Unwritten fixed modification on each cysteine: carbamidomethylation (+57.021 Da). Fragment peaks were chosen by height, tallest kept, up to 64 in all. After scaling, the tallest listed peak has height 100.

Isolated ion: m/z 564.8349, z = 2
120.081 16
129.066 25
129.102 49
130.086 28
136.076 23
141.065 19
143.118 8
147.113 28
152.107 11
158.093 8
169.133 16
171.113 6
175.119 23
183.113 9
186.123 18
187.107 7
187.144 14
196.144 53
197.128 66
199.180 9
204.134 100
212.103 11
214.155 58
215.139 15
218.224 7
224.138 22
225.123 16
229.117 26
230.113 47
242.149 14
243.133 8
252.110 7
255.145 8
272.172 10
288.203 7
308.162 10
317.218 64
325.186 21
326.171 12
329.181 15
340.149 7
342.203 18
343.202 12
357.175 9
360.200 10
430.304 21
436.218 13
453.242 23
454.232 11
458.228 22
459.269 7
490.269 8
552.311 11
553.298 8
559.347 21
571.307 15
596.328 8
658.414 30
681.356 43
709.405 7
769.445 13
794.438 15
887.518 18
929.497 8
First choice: QLTQVEILGK (prob. 0.99)
Elemental formula: C50H89N13O16
Calculated mass: 1127.6550 Da
Precursor mass error: +0.2 ppm
Share of listed intensity explained: 73%
Source protein: Adenylosuccinate lyase (purB, B4EVG0)
Protein positions: 197-206
Protein's organism: Proteus mirabilis
Precursor neutral mass: 1127.655 Da
Residues the ladder does not order: Q1-L2
Assigned peaks:
120.081 16 ?
129.066 25 ?
129.102 49 y1-H2O
130.086 28 y1-NH3
136.076 23 ?
141.065 19 ?
143.118 8 internal LG-CO
147.113 28 y1
152.107 11 ?
158.093 8 ?
169.133 16 ?
171.113 6 internal LG
175.119 23 ?
183.113 9 ?
186.123 18 y2-H2O
187.107 7 y2-NH3
187.144 14 internal LT-CO
196.144 53 ?
197.128 66 internal LT-H2O
199.180 9 ?
204.134 100 y2
212.103 11 internal TQ-H2O
214.155 58 a2
215.139 15 internal LT
218.224 7 ?
224.138 22 b2-H2O
225.123 16 b2-NH3
229.117 26 internal VE
230.113 47 internal TQ
242.149 14 b2
243.133 8 internal EI
252.110 7 ?
255.145 8 ?
272.172 10 ?
288.203 7 ?
308.162 10 ?
317.218 64 y3
325.186 21 b3-H2O
326.171 12 b3-NH3
329.181 15 internal TQV
340.149 7 ?
342.203 18 internal VEI
343.202 12 b3
357.175 9 internal QVE
360.200 10 ?
430.304 21 y4
436.218 13 ?
453.242 23 b4-H2O
454.232 11 b4-NH3
458.228 22 internal TQVE
459.269 7 ?
490.269 8 ?
552.311 11 b5-H2O
553.298 8 b5-NH3
559.347 21 y5
571.307 15 ?
596.328 8 ?
658.414 30 y6
681.356 43 b6-H2O
709.405 7 ?
769.445 13 y7-NH3
794.438 15 b7-H2O
887.518 18 y8
929.497 8 ?

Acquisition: Species in the dataset: Candida albicans and Proteus mirabilis HI4320. Experimental condition: strain: HI4320; medium: KBM cell culture medium; treatment: none (unconditioned medium); time: 5 h. The proteins had been digested by trypsin. The peptides were measured on Q Exactive HF.